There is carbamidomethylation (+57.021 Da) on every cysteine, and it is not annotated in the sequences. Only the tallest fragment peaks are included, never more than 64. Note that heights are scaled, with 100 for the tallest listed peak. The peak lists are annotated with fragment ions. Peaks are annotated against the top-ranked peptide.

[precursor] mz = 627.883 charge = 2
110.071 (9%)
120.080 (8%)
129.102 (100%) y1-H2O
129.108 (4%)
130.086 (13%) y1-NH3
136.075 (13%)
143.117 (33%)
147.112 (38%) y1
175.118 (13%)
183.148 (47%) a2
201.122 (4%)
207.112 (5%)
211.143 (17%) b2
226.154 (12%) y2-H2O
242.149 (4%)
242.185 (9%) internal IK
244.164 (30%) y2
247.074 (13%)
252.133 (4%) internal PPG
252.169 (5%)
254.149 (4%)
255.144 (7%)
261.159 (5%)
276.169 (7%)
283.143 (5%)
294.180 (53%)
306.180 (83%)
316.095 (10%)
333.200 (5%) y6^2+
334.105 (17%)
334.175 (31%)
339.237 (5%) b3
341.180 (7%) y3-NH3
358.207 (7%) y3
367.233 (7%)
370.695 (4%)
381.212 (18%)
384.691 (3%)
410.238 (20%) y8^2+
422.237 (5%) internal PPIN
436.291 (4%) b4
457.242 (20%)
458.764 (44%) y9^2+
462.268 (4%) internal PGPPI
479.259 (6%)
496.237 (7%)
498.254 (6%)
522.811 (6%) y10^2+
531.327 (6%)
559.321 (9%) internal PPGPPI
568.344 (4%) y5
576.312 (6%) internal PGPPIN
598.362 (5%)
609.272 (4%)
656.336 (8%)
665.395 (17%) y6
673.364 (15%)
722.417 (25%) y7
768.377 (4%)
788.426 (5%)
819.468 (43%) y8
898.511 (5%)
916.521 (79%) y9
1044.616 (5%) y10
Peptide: PIKPPGPPINPK
Assignment confidence: 0.99
Molecular formula: C60H99N15O14; Monoisotopic mass: 1253.7496 Da; Share of listed intensity explained: 56%; Source protein: Titin (TTN, Q8WZ42); Residues: 18727-18738; Organism: Homo sapiens; Precursor neutral mass: 1253.751 Da

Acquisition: The sample derives from Homo sapiens. Sample details: clinical group: histologically normal; time: adult; material: heart; extract: SDS-PAGE gel protein fractionation; method: gel fractionation, LTQ Orbitrap Elite; fraction: 04. Digestion protease: trypsin. These are HCD spectra.